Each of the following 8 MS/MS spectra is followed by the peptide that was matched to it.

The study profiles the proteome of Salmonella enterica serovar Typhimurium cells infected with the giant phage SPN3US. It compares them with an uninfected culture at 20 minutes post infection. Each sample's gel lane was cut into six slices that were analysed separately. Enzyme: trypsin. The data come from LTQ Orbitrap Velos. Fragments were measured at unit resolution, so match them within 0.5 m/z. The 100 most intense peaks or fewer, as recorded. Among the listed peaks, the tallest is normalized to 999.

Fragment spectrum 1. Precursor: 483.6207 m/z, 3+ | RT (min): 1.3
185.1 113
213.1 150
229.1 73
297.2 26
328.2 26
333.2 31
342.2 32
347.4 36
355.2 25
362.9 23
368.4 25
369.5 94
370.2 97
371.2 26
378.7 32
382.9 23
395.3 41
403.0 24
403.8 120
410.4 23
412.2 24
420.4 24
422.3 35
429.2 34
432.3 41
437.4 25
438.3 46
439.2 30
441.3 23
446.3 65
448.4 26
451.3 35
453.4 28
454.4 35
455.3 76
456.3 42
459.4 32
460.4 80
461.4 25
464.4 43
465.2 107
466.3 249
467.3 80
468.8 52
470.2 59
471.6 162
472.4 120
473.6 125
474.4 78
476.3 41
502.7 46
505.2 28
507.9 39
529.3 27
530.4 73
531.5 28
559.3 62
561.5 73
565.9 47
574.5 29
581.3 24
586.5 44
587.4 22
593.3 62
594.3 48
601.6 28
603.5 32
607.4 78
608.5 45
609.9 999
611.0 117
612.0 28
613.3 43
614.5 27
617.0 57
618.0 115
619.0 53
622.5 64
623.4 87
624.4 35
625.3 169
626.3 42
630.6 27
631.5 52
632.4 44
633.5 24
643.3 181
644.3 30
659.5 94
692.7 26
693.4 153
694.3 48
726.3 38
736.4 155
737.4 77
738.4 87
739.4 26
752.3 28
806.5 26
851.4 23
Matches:
1) IVGFLYLGTPQLK: 0.90
What each peak is: y11-H2O++ = 609.9, y6 = 643.3, y6-H2O = 625.3, b6 = 693.4, b2 = 213.1, b7++ = 403.8, a2 = 185.1, y12-H2O++ = 659.5, y7-H2O = 738.4, y8++ = 460.4, b5 = 530.4, b6 isotope = 694.3, y6-H2O isotope = 626.3, y6 isotope = 644.3, b7 = 806.5, y7-H2O isotope = 739.4

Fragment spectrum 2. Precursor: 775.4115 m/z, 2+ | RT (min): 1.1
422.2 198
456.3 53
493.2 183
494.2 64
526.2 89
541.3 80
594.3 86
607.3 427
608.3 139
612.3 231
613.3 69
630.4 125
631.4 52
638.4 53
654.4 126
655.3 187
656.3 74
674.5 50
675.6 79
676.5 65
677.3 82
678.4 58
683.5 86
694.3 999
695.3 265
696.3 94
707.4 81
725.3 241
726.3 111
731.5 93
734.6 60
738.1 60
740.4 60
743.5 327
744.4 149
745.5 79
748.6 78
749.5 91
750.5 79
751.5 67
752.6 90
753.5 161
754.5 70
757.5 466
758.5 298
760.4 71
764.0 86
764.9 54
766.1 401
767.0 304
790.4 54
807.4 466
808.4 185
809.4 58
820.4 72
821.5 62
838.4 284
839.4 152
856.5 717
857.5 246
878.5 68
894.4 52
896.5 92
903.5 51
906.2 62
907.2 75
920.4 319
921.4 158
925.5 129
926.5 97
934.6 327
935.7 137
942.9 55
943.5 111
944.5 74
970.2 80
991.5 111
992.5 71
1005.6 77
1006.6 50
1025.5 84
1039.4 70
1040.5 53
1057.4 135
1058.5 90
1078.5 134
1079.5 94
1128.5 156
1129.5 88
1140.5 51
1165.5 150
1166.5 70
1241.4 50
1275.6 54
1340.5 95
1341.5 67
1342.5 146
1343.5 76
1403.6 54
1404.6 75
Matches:
1) LASLSSALLSNAM(+15.99)QK: 0.99
What each peak is: y6 = 694.3, b9 = 856.5, y7 = 807.4, y5 = 607.3, prec-H2O++ = 766.1, b8 = 743.5, y8 = 920.4, b9-H2O = 838.4, y6 isotope = 695.3, b9 isotope = 857.5, b7-H2O = 612.3, y3 = 422.2, y7 isotope = 808.4, y4 = 493.2, y8 isotope = 921.4, b12 = 1128.5, b9-H2O isotope = 839.4, y11 = 1165.5, b8 isotope = 744.4, y5 isotope = 608.3, y10 = 1078.5, b10-H2O = 925.5, b7 = 630.4, b10 = 943.5, y9 = 991.5, b10-H2O isotope = 926.5, y10 isotope = 1079.5, b12 isotope = 1129.5, y13++ = 683.5, y6-NH3 = 677.3, b6-H2O = 541.3, b10 isotope = 944.5, y9 isotope = 992.5, y11 isotope = 1166.5, b7-H2O isotope = 613.3, y4 isotope = 494.2, y7-NH3 = 790.4, b13 = 1275.6, b14 = 1403.6, b7 isotope = 631.4, y8-NH3 = 903.5

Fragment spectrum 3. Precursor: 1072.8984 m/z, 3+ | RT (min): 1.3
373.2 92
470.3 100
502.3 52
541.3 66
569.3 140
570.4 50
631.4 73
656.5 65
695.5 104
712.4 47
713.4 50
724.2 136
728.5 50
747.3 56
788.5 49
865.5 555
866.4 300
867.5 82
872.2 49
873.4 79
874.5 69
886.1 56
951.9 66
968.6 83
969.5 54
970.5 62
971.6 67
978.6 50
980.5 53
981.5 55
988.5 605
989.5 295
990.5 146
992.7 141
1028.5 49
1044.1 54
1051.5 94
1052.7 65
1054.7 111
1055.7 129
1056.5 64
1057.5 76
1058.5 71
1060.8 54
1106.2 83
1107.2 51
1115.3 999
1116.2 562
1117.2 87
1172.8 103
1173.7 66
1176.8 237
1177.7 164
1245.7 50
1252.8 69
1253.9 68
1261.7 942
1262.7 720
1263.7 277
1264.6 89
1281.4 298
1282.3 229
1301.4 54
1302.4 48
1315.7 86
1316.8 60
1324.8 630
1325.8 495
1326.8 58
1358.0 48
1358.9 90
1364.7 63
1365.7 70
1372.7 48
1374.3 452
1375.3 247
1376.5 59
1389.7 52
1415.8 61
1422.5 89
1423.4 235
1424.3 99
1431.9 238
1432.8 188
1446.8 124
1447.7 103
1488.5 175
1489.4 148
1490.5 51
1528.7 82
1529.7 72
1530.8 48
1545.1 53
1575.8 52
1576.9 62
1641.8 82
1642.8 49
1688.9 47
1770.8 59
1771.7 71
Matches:
1) KIIDVSGC(+57.02)DPQTTLLEGKPLADHLLEPTR: 0.99
What each peak is: y20++ = 1115.3, y11 = 1261.7, y11 isotope = 1262.7, y24++ = 1324.8, b9 = 988.5, y7 = 865.5, y25++ = 1374.3, y7 isotope = 866.4, y23++ = 1281.4, b9 isotope = 989.5, y26++ = 1431.9, b22++ = 1176.8, y27++ = 1488.5, y27+++ = 992.7, b5 = 569.3, y13++ = 724.2, y13 = 1446.8, b7-H2O or y12++ = 695.5, y21++ = 1172.8, y13 isotope = 1447.7, b4 = 470.3, y9 = 1051.5, y3 = 373.2, b26++ or y26-H2O++ = 1422.5, y24-H2O++ = 1315.7, y20-H2O++ = 1106.2, b14 = 1528.7, b15 = 1641.8, b8 = 873.4, y11++ = 631.4, b14 isotope = 1529.7, b16 isotope = 1771.7, y22++ = 1252.8, y9 isotope = 1052.7, b6 = 656.5, y14 isotope = 1576.9, b9-H2O = 970.5, b13 = 1415.8, b16 = 1770.8, b16++ = 886.1, y8 = 980.5, y4 = 502.3, y12 = 1389.7, y14 = 1575.8, b7 = 713.4, y6 = 728.5, b5 isotope = 570.4, b18++ = 978.6, b15 isotope = 1642.8, y14++ = 788.5, y15 = 1688.9

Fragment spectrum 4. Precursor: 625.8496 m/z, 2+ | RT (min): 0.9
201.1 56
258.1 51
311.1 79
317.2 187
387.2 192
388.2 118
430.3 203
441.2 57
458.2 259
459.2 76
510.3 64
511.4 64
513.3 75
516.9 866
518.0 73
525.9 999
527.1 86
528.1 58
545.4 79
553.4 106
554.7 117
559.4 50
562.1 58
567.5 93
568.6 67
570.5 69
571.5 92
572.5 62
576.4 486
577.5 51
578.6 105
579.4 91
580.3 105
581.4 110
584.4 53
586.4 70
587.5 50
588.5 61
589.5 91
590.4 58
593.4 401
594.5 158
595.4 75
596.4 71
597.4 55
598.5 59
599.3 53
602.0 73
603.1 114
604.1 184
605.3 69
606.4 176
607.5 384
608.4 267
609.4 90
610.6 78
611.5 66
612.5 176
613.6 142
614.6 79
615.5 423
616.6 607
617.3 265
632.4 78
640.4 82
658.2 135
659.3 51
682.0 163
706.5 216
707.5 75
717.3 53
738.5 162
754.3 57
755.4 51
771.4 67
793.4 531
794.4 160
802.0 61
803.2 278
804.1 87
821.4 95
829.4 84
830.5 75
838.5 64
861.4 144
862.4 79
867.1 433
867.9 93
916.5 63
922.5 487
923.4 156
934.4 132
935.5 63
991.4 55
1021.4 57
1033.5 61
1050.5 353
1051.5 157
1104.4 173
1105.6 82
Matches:
1) VTQESLYLGIK: 0.99
What each peak is: y9++ = 525.9, y9-H2O++ = 516.9, prec-H2O++ = 616.6, y7 = 793.4, y8 = 922.5, y10++ = 576.4, y5 = 593.4, y9 = 1050.5, b4 = 458.2, y6 = 706.5, y4 = 430.3, y3 = 317.2, y7 isotope = 794.4, y5 isotope = 594.5, y9 isotope = 1051.5, y8 isotope = 923.4, b8 = 934.4, b7 = 821.4, b6-H2O = 640.4, b3-H2O = 311.1, b4 isotope = 459.2, y6 isotope = 707.5, b8-H2O = 916.5, b8 isotope = 935.5, b4-NH3 = 441.2, b2 = 201.1, b9 = 991.4

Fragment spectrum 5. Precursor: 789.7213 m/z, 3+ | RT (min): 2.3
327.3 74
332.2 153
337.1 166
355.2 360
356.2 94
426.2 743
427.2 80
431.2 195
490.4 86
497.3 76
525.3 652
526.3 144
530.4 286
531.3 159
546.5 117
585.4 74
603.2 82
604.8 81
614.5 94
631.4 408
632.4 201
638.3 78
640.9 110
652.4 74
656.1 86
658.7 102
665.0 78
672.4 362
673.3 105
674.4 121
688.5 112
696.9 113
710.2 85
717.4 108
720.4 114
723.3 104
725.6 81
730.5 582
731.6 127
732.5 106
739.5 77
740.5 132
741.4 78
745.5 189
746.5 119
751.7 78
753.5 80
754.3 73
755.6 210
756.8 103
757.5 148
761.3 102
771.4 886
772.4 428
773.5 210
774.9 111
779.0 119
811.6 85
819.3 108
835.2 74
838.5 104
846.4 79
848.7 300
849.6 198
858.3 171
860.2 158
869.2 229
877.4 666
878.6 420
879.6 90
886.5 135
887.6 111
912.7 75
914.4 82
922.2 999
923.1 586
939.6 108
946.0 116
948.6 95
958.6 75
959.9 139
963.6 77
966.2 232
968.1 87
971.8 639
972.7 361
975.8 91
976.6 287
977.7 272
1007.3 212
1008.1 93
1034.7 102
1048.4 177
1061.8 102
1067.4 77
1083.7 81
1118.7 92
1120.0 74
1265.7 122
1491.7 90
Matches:
1) (-17.03)-QATAAVM(+15.99)VSMDDTAVFVTVVGQK: 0.98
What each peak is: y17++ = 922.2, b8 = 771.4, b5 = 426.2, y8 = 877.4, b6 = 525.3, y18++ = 971.8, y7 = 730.5, b8 isotope = 772.4, y8 isotope = 878.6, y6 = 631.4, b7 = 672.4, b4 = 355.2, y16++ = 848.7, y9 = 976.6, y5 = 530.4, b17++ = 869.2, y19++ = 1007.3, y14++ = 755.6, y4 = 431.2, y3 = 332.2, b6 isotope = 526.3, y7 isotope = 731.6, b16++ = 819.3, b7 isotope = 673.3, b4 isotope = 356.2, b5 isotope = 427.2, b8-H2O = 753.5, a6 = 497.3, y9-H2O = 958.6, a4 = 327.3

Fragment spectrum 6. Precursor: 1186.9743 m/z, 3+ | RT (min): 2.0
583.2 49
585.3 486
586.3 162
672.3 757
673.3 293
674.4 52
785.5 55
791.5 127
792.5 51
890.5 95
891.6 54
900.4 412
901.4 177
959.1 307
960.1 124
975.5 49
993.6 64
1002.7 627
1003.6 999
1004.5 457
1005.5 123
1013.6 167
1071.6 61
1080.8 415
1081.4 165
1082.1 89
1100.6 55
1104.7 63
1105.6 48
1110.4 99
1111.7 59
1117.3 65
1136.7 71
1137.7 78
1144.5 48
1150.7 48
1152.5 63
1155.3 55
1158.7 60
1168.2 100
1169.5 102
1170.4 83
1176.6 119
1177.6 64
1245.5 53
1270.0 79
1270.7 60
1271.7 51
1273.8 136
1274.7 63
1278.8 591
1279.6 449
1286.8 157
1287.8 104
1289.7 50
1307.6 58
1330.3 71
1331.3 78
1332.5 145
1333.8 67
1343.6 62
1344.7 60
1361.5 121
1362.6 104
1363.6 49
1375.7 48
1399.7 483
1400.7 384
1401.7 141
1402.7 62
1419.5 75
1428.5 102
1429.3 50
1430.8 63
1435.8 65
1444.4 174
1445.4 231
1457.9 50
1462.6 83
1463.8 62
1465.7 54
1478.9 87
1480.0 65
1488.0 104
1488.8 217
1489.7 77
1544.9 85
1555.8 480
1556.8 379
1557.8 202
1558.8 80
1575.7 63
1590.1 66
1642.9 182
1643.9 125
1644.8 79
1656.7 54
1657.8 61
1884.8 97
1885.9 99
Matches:
1) VIPAPLLGEIPWLGVSPSQAATGQYLDLSPLERA: 0.99
What each peak is: b10 = 1003.6, y6 = 672.3, y19++ = 1002.7, y24++ = 1278.8, y5 = 585.3, y26++ = 1399.7, b15 = 1555.8, b10 isotope = 1004.5, y21++ = 1080.8, y8 = 900.4, b15 isotope = 1556.8, y18++ = 959.1, y6 isotope = 673.3, b16 = 1642.9, y8 isotope = 901.4, b28++ = 1444.4, y9 or b20++ = 1013.6, y5 isotope = 586.3, b12 = 1286.8, b25++ = 1273.8, b16 isotope = 1643.9, y12 = 1361.5, y10 = 1176.6, y12 isotope = 1362.6, b29++ = 1488.0, b12 isotope = 1287.8, y27++ = 1428.5, b9 = 890.5, b29-H2O++ = 1478.9, y13 = 1462.6, b26++ = 1330.3, y10 isotope = 1177.6, y13 isotope = 1463.8, y12-H2O = 1343.6, y7 = 785.5, b11 = 1100.6, b9 isotope = 891.6, a10 = 975.5

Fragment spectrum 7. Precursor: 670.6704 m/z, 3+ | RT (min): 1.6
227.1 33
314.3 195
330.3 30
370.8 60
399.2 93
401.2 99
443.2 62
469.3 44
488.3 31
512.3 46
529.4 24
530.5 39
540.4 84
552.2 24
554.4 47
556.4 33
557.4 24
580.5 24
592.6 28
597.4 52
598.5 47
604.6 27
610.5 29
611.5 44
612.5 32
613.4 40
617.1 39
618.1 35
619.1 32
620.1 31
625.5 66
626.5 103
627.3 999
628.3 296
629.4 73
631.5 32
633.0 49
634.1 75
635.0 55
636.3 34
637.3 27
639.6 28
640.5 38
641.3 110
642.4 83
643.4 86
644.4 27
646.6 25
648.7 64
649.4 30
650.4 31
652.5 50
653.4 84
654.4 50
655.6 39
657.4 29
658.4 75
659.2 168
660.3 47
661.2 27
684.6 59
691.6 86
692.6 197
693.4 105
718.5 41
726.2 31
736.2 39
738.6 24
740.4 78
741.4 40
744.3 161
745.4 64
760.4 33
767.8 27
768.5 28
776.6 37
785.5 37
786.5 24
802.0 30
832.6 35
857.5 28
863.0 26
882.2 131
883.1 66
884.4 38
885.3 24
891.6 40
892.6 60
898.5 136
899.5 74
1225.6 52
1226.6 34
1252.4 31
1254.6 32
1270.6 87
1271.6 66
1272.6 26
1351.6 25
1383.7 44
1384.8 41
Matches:
1) EVQEAVMLIEAGLSTYEK: 0.90
What each peak is: y5 = 627.3, y5 isotope = 628.3, b13++ = 692.6, y5++ = 314.3, y7++ = 399.2, b12 = 1270.6, y4 = 540.4, y6 = 740.4, b12 isotope = 1271.6, b13 = 1383.7, b13 isotope = 1384.8, y16++ = 891.6, y6 isotope = 741.4

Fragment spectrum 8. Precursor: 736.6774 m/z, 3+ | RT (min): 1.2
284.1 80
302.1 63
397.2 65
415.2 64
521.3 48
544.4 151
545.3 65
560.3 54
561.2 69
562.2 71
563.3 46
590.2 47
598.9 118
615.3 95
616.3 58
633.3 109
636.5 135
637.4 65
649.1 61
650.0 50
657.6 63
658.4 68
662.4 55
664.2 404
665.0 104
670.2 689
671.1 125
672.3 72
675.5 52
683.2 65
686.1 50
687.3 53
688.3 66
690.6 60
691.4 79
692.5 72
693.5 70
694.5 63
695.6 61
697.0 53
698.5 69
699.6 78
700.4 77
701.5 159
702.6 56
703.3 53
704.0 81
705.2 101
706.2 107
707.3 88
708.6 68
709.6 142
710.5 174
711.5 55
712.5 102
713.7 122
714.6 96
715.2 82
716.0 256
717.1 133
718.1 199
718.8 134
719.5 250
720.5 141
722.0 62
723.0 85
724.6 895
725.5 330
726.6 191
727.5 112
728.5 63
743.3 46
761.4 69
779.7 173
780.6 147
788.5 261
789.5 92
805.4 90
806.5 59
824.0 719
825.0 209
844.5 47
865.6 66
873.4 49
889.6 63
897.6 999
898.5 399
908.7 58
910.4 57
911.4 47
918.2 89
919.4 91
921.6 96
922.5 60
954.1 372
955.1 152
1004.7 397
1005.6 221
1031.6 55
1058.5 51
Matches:
1) AETLM(+15.99)AQPFDAVIFHGDSDK: 0.99
What each peak is: y16++ = 897.6, y13++ = 724.6, y15++ = 824.0, y18+++ = 670.2, y18++ = 1004.7, y17++ = 954.1, y14++ = 788.5, y16+++ = 598.9, b6 = 633.3, b17-H2O++ = 921.6, b6-H2O = 615.3, y7 = 805.4, b5 = 562.2, b7 = 761.4, y6 = 658.4, b4 = 415.2, b3 = 302.1, y7 isotope = 806.5, y5 = 521.3